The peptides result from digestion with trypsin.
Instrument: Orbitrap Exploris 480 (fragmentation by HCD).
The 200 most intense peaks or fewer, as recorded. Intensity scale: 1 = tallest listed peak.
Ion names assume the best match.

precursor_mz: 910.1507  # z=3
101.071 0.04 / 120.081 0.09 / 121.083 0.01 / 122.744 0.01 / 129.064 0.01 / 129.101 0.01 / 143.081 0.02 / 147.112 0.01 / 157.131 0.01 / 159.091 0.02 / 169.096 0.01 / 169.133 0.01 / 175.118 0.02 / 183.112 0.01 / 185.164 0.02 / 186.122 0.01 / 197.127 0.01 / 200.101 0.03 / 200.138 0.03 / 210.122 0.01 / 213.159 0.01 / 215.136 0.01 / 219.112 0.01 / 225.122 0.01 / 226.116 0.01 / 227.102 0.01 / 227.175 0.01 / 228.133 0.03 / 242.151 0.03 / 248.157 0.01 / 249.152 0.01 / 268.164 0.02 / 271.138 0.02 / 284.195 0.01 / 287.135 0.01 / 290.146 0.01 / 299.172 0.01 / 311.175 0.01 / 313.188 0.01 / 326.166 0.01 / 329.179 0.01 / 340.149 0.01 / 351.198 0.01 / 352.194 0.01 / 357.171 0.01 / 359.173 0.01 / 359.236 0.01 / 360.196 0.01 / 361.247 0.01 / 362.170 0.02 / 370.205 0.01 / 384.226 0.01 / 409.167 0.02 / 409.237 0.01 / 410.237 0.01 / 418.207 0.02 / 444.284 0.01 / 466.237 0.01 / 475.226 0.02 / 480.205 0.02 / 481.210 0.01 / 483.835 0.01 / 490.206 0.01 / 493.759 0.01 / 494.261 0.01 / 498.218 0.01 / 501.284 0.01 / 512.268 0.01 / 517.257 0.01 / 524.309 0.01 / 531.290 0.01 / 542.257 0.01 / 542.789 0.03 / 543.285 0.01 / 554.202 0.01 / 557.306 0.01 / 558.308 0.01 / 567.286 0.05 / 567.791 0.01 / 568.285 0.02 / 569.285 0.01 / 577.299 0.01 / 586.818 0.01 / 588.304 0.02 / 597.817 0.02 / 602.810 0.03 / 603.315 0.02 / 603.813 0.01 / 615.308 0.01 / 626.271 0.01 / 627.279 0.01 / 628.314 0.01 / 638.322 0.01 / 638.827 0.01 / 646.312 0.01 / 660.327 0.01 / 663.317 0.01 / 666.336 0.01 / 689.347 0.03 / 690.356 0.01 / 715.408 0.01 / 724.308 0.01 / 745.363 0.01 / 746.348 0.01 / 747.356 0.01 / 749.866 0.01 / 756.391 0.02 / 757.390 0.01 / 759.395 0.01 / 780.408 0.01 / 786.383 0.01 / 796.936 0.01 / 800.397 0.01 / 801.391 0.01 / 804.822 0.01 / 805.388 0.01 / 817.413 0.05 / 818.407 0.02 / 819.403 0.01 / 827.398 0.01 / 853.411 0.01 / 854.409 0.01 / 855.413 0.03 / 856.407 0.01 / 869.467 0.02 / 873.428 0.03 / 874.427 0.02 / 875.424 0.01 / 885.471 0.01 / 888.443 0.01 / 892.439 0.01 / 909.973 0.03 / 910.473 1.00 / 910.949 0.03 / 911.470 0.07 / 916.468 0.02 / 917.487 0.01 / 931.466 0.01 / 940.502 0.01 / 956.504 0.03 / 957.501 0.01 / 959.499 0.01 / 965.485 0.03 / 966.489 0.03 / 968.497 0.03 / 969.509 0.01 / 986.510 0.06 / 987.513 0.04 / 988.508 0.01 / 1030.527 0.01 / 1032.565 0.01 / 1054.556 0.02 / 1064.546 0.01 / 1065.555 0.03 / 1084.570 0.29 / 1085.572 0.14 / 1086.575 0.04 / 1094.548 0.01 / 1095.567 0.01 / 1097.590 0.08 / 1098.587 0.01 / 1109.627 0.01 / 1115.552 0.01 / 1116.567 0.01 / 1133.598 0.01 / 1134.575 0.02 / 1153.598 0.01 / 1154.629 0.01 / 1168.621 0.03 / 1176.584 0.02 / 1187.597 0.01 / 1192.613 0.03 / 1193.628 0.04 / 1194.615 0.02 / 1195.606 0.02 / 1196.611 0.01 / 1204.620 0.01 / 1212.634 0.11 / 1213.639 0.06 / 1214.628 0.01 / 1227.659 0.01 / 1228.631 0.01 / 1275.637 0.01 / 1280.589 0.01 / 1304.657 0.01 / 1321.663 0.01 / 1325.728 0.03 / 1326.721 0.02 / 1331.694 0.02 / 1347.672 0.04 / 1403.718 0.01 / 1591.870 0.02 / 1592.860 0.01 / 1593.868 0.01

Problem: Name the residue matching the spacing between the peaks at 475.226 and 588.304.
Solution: The gap is 113.078, which matches leucine or isoleucine (L/I), residue mass 113.084.

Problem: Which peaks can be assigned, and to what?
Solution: 175.118 [y1], 360.196 [y3], 475.226 [y4], 588.304 [y5], 689.347 [y6], 817.413 [y7], 916.468 [y8], 1084.570 [y10], 542.789 [y10(2+)], 1212.634 [y11], 1325.728 [y12], 228.133 [b2], 745.363 [b7], 873.428 [b9], 986.510 [b10], 1133.598 [b11], 1204.620 [b12], 1275.637 [b13], 1403.718 [b14], 800.397 [y7-17], 1194.615 [y11-18], 1195.606 [y11-17], 597.817 [y11-18(2+)], 210.122 [b2-18], 410.237 [b4-18], 512.268 [b5-17], 855.413 [b9-18], 968.497 [b10-18], 1115.552 [b11-18], 1187.597 [b12-17], 101.071 [a1], 200.138 [a2], 129.064 [GA internal], 143.081 [AA internal], 169.096 [PA internal], 200.101 [AQ internal], 219.112 [FA internal], 226.116 [QP internal], 242.151 [QI internal], 268.164 [PAV internal], 271.138 [AAQ internal], 290.146 [FAA internal], 299.172 [AVQ internal], 313.188 [AQI internal], 329.179 [VQT internal], 370.205 [QIQ internal], 418.207 [FAAQ internal], 120.081 [F immonium], 121.083 [F immonium M+1], 690.356 [y6 M+1], 874.427 [b9 M+1], 875.424 [b9 M+2], 969.509 [b10-18 M+1], 987.513 [b10 M+1], 988.508 [b10 M+2], 1085.572 [y10 M+1], 1086.575 [y10 M+2], 1196.611 [y11-17 M+1], 1213.639 [y11 M+1], 1326.721 [y12 M+1]

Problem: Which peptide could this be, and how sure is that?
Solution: QVSLTTDGAIFAAQIQPAVQTLDNAR, probability 99%
Probable co-eluting peptide: VGWM(ox)YAPAEIVDALNR/2 at m/z 910.95, with 490.206 [b4], 724.308 [b6], 1097.590 [y10], 1168.621 [y11], 1331.694 [y12]